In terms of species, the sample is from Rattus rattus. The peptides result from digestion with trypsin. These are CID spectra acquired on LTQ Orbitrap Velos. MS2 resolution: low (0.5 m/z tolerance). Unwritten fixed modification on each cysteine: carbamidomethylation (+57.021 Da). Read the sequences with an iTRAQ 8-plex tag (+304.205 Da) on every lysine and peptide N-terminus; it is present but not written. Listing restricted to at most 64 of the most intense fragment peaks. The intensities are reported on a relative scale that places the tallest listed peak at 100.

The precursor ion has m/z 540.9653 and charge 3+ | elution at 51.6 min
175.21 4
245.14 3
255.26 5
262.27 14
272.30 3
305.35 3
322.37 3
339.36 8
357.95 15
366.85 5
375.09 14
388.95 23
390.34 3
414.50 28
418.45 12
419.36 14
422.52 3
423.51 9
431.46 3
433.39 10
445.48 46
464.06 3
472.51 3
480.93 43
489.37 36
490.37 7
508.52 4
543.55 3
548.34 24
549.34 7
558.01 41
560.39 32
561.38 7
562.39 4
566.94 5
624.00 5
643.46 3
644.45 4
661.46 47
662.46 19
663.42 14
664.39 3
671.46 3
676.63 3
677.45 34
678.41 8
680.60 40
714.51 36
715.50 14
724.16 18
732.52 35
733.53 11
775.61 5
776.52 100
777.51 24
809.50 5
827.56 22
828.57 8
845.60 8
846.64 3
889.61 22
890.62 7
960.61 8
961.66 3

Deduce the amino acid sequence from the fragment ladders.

Precursor neutral mass is 1619.874 Da (m/z 540.9653, charge state 3+).

The y ladder begins at 19.018 (water plus a proton) and is read from the C-terminus:
y1 175.21: +156.19 = R
y2 262.27: +87.06 = S
y4 489.37: +227.10 = a gap consistent with A + R, or L/I + N, or Q + V
y5 560.39: +71.02 = A
y6 661.46: +101.07 = T
y7 732.52: +71.06 = A
y8 845.60: +113.08 = L/I
Spacing between the final y ion and MH+: 775.28 = an open gap

b series (read from the N-terminus; start 1.007, a proton):
b1 433.39: +432.38 = Q with the terminal +304.21
b3 677.45: +244.06 = a gap consistent with D + E, or F + P, or L/I + M, or M(+15.99) + P
b4 776.52: +99.07 = V
b5 889.61: +113.09 = L/I
b6 960.61: +71.00 = A

These steps get as far as Q<244.06>VLATA<227.10>SR, leaving the gaps open. L is written for L/I.

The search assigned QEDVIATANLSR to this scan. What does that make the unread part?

The gap of 244.06 is ED, calculated 244.070.
The gap of 227.10 is NL, calculated 227.127.
The peptide's calculated mass is 1619.879 Da.

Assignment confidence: near certain, 99%
Interpreted peaks:
175.21  y1
262.27  y2
339.36  b3++
357.95  y7-H2O++
366.85  y7++
388.95  b4++
414.50  y8-H2O++
423.51  y8++
433.39  b1
445.48  b5++
480.93  b6++
489.37  y4
490.37  y4 iso1
558.01  b8-H2O++
560.39  y5
561.38  y5 iso1
566.94  b8++
624.00  b9++
643.46  y6-H2O
644.45  y6-NH3
661.46  y6
662.46  y6 iso1
671.46  b10-H2O++
677.45  b3
678.41  b3 iso1
680.60  b10++
724.16  b11++
732.52  y7
733.53  y7 iso1
776.52  b4
777.51  b4 iso1
827.56  y8-H2O
828.57  y8-H2O iso1
845.60  y8
846.64  y8 iso1
889.61  b5
890.62  b5 iso1
960.61  b6
961.66  b6 iso1